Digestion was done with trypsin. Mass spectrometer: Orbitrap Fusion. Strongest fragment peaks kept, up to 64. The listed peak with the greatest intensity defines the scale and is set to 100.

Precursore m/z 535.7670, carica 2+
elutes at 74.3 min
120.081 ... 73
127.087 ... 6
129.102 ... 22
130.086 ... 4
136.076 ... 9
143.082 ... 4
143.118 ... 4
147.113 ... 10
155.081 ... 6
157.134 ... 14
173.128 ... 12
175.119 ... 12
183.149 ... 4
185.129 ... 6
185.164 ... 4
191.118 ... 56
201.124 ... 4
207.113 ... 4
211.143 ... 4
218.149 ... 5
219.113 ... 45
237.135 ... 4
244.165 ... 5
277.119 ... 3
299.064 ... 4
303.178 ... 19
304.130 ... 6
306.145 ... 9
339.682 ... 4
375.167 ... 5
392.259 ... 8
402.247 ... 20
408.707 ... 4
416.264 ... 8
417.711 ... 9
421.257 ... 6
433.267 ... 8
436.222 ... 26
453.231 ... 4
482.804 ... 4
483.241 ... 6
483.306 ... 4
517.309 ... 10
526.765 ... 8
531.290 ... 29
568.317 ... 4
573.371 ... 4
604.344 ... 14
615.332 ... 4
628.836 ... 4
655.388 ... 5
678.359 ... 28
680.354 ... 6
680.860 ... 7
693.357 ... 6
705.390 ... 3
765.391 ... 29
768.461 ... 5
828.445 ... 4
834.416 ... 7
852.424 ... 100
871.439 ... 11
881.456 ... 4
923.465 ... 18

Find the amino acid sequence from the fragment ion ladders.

Precursor neutral mass is 1069.519 Da (m/z 535.7670, charge state 2+).

y series (read from the C-terminus; start 19.018, water plus a proton):
y1 175.119: +156.101 = R
y? 303.178: +128.059 = a gap, perhaps Q, or A + G
y? 402.247: +99.069 = V
y? 531.290: +129.043 = E
y? 678.359: +147.069 = F
y? 765.391: +87.032 = S
y? 852.424: +87.033 = S
y? 923.465: +71.041 = A
The gap from the last y ion to the whole peptide (MH+) is 147.06, which corresponds to F

Reading from the N-terminal end, the b series starts at a proton (1.007):
b2 219.113: +218.106 = a gap, perhaps A + F
b3 306.145: +87.032 = S

Putting the steps together: FASSFEV[128.059]R. This is not a full sequence.

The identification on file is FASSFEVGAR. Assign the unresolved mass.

- GA: calculated 128.059, observed 128.059
Its calculated mass is 1069.519 Da, and the precursor gives 1069.519.

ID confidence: 0.99
Identified fragments:
120.081: Imm-F
175.119: y(1)+
191.118: a(2)+
219.113: b(2)+
277.119: internal FE
303.178: y(3)+
306.145: b(3)+
339.682: y(6)++
375.167: b(4)-H2O+
402.247: y(4)+
417.711: y(8)-H2O++
453.231: y(9)-H2O++
526.765: precursor-H2O++
531.290: y(5)+
678.359: y(6)+
765.391: y(7)+
834.416: y(8)-H2O+
852.424: y(8)+
923.465: y(9)+